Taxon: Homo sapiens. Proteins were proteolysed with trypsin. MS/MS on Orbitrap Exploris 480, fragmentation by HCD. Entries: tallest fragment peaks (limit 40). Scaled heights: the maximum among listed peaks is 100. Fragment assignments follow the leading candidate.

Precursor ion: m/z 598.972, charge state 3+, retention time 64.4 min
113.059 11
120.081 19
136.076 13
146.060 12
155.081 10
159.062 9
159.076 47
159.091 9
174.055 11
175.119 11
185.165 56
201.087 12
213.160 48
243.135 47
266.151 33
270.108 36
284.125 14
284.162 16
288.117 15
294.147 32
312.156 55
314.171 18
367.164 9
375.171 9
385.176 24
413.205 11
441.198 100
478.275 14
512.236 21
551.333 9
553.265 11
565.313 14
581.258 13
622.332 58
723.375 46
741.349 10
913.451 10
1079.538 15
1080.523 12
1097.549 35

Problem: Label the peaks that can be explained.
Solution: 175.119 [y1 +R]; 478.275 [y4 +GFV]; 565.313 [y5 +S]; 622.332 [y6 +G]; 723.375 [y7 +T]; 913.451 [y8 +W[Trp->Kynurenin]]; 1097.549 [y10 +PS]; 741.349 [y14^2+]; 213.160 [b2 +LV]; 1079.538 [y10-18]; 1080.523 [y10-17]; 185.165 [a2]; 270.108 [internal GET-18]; 284.125 [internal PGE]; 288.117 [internal GET]; 120.081 [imm F]; 159.091 [imm W]

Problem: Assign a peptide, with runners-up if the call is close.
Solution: LVTPGETPSW[Trp->Kynurenin]TGSGFVR (confidence 90%)

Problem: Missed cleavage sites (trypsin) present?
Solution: No.

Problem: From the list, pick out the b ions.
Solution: b2.

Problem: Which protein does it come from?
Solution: Laminin subunit beta-2 (LAMB2, P55268), residues 585 to 601.